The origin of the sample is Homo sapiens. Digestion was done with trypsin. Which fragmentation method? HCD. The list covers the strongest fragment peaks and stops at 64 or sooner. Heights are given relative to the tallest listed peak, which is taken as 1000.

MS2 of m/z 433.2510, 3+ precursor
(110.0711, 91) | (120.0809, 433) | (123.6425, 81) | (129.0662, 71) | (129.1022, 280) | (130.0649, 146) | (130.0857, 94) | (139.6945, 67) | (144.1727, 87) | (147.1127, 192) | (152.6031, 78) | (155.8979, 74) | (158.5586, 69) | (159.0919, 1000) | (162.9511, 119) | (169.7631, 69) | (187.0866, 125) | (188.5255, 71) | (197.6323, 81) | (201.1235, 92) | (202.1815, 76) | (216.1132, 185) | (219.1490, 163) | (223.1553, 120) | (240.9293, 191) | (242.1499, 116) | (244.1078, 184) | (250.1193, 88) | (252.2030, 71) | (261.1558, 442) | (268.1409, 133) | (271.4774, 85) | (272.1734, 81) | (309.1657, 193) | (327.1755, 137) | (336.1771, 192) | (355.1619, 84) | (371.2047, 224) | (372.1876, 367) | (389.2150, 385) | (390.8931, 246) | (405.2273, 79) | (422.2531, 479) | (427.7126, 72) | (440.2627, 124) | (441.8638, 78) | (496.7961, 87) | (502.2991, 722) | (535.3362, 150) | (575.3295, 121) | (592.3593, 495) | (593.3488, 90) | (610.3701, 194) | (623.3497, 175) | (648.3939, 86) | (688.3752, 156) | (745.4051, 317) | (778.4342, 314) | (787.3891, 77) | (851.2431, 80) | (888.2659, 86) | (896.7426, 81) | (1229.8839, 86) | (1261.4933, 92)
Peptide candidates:
1) [Acetyl]-QRLLGWIQNK, 99%
Calculated monoisotopic mass: 1296.7303 Da
Mass error: +0.7 ppm
Matched intensity: 62%
Neutral mass: 1296.731 Da
Fragment assignments: y1-H2O 129.10, y1-NH3 130.09, y1 147.11, imm W 159.09, internal GW-CO 216.11, internal IQ 242.15, internal GW 244.11, y2 261.16, b2-H2O 309.17, b2 327.18, y5-NH3 2+ 336.18, y3-H2O 371.20, y3-NH3 372.19, y3 389.22, b3-H2O 422.25, b3 440.26, y4 502.30, b4-H2O 535.34, b5-H2O 592.36, b5-NH3 593.35, b5 610.37, y5 688.38, y6 745.41, b6-H2O 778.43